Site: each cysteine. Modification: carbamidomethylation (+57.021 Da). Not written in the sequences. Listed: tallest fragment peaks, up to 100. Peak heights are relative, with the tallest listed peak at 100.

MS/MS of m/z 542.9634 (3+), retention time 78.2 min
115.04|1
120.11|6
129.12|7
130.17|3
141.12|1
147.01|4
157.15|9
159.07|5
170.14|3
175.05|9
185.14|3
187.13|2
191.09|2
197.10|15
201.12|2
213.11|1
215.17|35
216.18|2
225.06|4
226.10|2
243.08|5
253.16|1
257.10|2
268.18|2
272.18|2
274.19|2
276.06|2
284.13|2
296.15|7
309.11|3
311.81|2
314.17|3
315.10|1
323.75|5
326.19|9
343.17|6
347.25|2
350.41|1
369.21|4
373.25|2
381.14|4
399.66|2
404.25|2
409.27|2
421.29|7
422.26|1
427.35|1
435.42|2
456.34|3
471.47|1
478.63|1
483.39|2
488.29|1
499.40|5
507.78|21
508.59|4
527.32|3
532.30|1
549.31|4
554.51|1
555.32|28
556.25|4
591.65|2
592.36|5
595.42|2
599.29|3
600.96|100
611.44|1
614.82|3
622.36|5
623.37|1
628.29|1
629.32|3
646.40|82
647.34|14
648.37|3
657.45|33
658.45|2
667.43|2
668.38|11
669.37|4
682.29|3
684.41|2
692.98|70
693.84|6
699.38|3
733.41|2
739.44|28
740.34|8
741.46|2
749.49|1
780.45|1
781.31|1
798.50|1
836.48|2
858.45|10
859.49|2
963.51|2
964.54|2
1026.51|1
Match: EIALWRPDPQFVR, probability 99%
Modified residues: none
Precursor error: +0.3 ppm
Matched intensity: 64%
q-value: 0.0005
Annotated peaks:
mz,ion
175.05,y1
421.29,y3
549.31,y4
646.40,y5
381.14,y6^2
858.45,y7
507.78,y8^2
600.96,y9^2
657.45,y10^2
692.98,y11^2
243.08,b2
314.17,b3
157.15,y1-18
629.32,y5-17
296.15,b3-18
409.27,b4-18
963.51,b8-18
668.38,b11-18^2
215.17,a2
120.11,imm F
159.07,imm W
422.26,y3+i
647.34,y5+i
859.49,y7+i
964.54,b8-18+i

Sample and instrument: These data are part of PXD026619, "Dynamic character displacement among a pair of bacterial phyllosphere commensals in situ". Species listed for the study: Rhizobium sp. Leaf68 and Sphingomonas sp. Leaf257. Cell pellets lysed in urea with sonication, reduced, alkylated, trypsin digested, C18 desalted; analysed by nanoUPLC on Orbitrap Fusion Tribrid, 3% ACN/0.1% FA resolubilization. The digest was prepared with trypsin. Spectra from Orbitrap Fusion, fragmentation method HCD. Fragments were measured at unit resolution, so match them within 0.5 m/z.